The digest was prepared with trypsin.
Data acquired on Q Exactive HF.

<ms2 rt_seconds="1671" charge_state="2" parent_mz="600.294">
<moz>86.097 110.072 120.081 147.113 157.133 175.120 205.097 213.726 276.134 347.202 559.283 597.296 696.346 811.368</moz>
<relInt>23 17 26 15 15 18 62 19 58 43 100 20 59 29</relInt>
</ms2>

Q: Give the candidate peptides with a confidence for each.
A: FGAIDHPDTAR
Match probability: 99%
Runners-up: none in contention

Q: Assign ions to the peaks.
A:
559.283  y5
205.097  b2
696.346  y6
276.134  b3
347.202  y3
811.368  y7
120.081  F immonium
86.097  L/I immonium
175.120  y1
110.072  H immonium